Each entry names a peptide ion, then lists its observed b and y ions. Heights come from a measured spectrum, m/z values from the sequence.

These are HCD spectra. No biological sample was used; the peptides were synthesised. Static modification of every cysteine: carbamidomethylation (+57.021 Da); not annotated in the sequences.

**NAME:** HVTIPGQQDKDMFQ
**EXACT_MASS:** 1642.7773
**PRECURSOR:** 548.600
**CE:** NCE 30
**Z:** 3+
Peak m/z | norm. int. | assignment
:--- | :--- | :---
147.076 | 100.0 | y1
237.135 | 39.8 | b2
274.663 | 3.0 | b5 2+
294.145 | 14.2 | y2
338.182 | 17.2 | b3
367.203 | 1.8 | b7 2+
451.266 | 55.0 | b4
548.319 | 84.8 | b5
597.266 | 3.7 | y10 2+
605.341 | 10.7 | b6
610.307 | 30.3 | b11 2+
668.307 | 5.1 | y5
675.827 | 13.9 | b12 2+
733.399 | 6.0 | b7
749.361 | 8.3 | b13 2+
783.334 | 10.2 | y6
861.458 | 2.6 | b8
911.393 | 5.5 | y7
976.485 | 4.7 | b9

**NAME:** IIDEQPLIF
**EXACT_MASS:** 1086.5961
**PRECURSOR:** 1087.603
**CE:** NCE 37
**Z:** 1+
Peak m/z | norm. int. | assignment
:--- | :--- | :---
166.086 | 6.6 | y1
227.175 | 95.1 | b2
279.170 | 54.2 | y2
342.202 | 100.0 | b3
392.254 | 3.2 | y3
471.245 | 26.9 | b4
489.307 | 15.6 | y4
599.304 | 9.9 | b5
696.356 | 13.6 | b6
809.440 | 2.7 | b7

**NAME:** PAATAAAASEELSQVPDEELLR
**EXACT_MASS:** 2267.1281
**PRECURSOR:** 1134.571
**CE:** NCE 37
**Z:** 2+
Peak m/z | norm. int. | assignment
:--- | :--- | :---
169.097 | 82.6 | b2
175.119 | 58.1 | y1
240.134 | 55.6 | b3
288.203 | 10.2 | y2
341.182 | 47.0 | b4
401.287 | 25.8 | y3
412.219 | 47.4 | b5
483.256 | 46.1 | b6
530.330 | 25.6 | y4
554.293 | 26.1 | b7
625.330 | 6.6 | b8
659.372 | 100.0 | y5
871.452 | 98.2 | y7
970.520 | 23.2 | y8
1098.579 | 10.3 | y9
1185.611 | 48.4 | y10
1298.695 | 27.3 | y11
1427.738 | 22.3 | y12
1556.780 | 13.5 | y13
1643.812 | 56.2 | y14
1714.849 | 23.7 | y15
1785.886 | 20.7 | y16
1856.924 | 8.9 | y17

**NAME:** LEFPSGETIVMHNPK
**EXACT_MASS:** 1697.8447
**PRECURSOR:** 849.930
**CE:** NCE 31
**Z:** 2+
Peak m/z | norm. int. | assignment
:--- | :--- | :---
147.113 | 3.1 | y1
243.134 | 73.4 | b2
244.166 | 18.2 | y2
358.208 | 14.2 | y3
390.202 | 5.6 | b3
470.258 | 1.2 | y8 2+
487.255 | 0.9 | b4
495.267 | 14.8 | y4
563.290 | 7.1 | y10 2+
574.287 | 0.8 | b5
606.806 | 10.1 | y11 2+
626.308 | 21.4 | y5
631.309 | 0.8 | b6
655.332 | 100.0 | y12 2+
725.376 | 23.4 | y6
728.866 | 53.7 | y13 2+
760.351 | 1.3 | b7
793.388 | 1.7 | y14 2+
838.460 | 10.7 | y7
861.399 | 1.3 | b8
939.508 | 20.6 | y8
974.483 | 1.1 | b9
1068.551 | 6.4 | y9
1125.572 | 16.8 | y10
1204.592 | 1.3 | b11
1212.604 | 26.1 | y11
1309.657 | 53.8 | y12
1455.694 | 1.5 | b13
1456.725 | 6.1 | y13

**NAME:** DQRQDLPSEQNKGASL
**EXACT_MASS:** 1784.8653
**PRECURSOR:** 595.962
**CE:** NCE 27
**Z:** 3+
Peak m/z | norm. int. | assignment
:--- | :--- | :---
132.102 | 15.6 | y1
219.134 | 26.3 | y2
244.093 | 3.0 | b2
264.630 | 0.5 | b4 2+
322.143 | 19.5 | b5 2+
359.198 | 1.4 | y7 2+
378.685 | 9.6 | b6 2+
400.194 | 4.3 | b3
423.719 | 1.4 | y8 2+
427.212 | 9.9 | b7 2+
470.728 | 3.1 | b8 2+
475.287 | 5.8 | y5
515.762 | 78.5 | y10 2+
528.253 | 9.3 | b4
535.249 | 2.8 | b9 2+
572.304 | 3.6 | y11 2+
589.330 | 14.8 | y6
599.278 | 1.3 | b10 2+
643.279 | 56.1 | b5
717.389 | 12.5 | y7
720.347 | 0.6 | b12 2+
748.858 | 3.7 | b13 2+
756.363 | 100.0 | b6
771.897 | 2.2 | y14 2+
784.377 | 16.7 | b14 2+
827.893 | 8.0 | b15 2+
846.432 | 9.3 | y8
853.416 | 0.8 | b7
933.464 | 15.5 | y9
940.448 | 4.8 | b8
1030.516 | 21.2 | y10
1069.491 | 3.5 | b9
1197.549 | 1.0 | b10
1311.592 | 0.8 | b11

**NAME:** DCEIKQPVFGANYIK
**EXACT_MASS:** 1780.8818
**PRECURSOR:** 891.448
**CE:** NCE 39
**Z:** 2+
Peak m/z | norm. int. | assignment
:--- | :--- | :---
147.113 | 26.5 | y1
260.197 | 12.5 | y2
276.065 | 82.3 | b2
405.107 | 100.0 | b3
423.260 | 12.2 | y3
436.203 | 1.5 | b7 2+
518.192 | 10.9 | b4
537.303 | 11.5 | y4
608.340 | 2.8 | y5
646.286 | 1.5 | b5
665.362 | 13.1 | y6
774.345 | 19.1 | b6
812.430 | 14.2 | y7
911.499 | 4.9 | y8
970.466 | 2.3 | b8
1008.551 | 21.1 | y9

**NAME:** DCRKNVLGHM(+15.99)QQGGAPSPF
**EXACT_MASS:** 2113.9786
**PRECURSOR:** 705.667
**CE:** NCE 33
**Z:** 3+
Peak m/z | norm. int. | assignment
:--- | :--- | :---
166.086 | 4.6 | y1
263.139 | 100.0 | y2
350.171 | 4.5 | y3
432.166 | 1.8 | b3
447.224 | 3.4 | y4
540.772 | 2.5 | b9 2+
560.261 | 0.8 | b4
614.290 | 1.2 | b10 2+
632.304 | 1.1 | y7
678.319 | 4.0 | b11 2+
721.348 | 1.0 | y14 2+
742.348 | 4.2 | b12 2+
770.859 | 2.5 | b13 2+
773.372 | 3.6 | b6
778.370 | 1.4 | y15 2+
799.370 | 9.5 | b14 2+
834.888 | 25.5 | b15 2+
883.415 | 2.4 | b16 2+
926.931 | 9.1 | b17 2+
943.478 | 2.2 | b8
1080.537 | 2.9 | b9

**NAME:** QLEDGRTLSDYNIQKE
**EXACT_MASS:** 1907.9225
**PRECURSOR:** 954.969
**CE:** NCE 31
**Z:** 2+
Peak m/z | norm. int. | assignment
:--- | :--- | :---
148.060 | 3.8 | y1
242.150 | 23.8 | b2
276.155 | 100.0 | y2
371.193 | 4.8 | b3
404.214 | 33.3 | y3
486.219 | 5.9 | b4
517.298 | 12.0 | y4
558.270 | 6.7 | b10 2+
631.341 | 8.7 | y5
639.802 | 8.0 | b11 2+
696.823 | 30.9 | b12 2+
699.342 | 6.6 | b6
712.362 | 14.1 | y12 2+
753.365 | 11.6 | b13 2+
769.876 | 4.2 | y13 2+
794.404 | 24.4 | y6
800.390 | 8.2 | b7
817.394 | 6.3 | b14 2+
834.397 | 7.0 | y14 2+
881.442 | 8.2 | b15 2+
890.939 | 7.7 | y15 2+
909.431 | 4.0 | y7
913.474 | 9.1 | b8
996.463 | 5.5 | y8
1000.506 | 5.1 | b9
1115.533 | 38.4 | b10
1210.595 | 2.1 | y10
1278.596 | 13.4 | b11
1392.639 | 32.9 | b12
1423.718 | 6.7 | y12
1505.723 | 31.7 | b13
1538.745 | 2.6 | y13
1633.782 | 20.6 | b14
1667.787 | 3.6 | y14

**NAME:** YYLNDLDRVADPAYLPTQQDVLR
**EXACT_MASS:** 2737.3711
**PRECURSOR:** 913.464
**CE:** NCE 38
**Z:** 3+
Peak m/z | norm. int. | assignment
:--- | :--- | :---
175.119 | 24.0 | y1
288.203 | 6.7 | y2
327.134 | 15.6 | b2
387.271 | 26.4 | y3
478.762 | 9.8 | y8 2+
502.298 | 3.5 | y4
630.357 | 8.0 | y5
758.394 | 8.4 | y13 2+
758.416 | 8.4 | y6
859.463 | 21.8 | y7
956.516 | 100.0 | y8
1053.500 | 4.0 | b8
1069.600 | 13.0 | y9
1152.568 | 3.8 | b9
1232.663 | 4.2 | y10
1338.632 | 46.0 | b11
1400.753 | 14.5 | y12
1506.722 | 7.2 | b13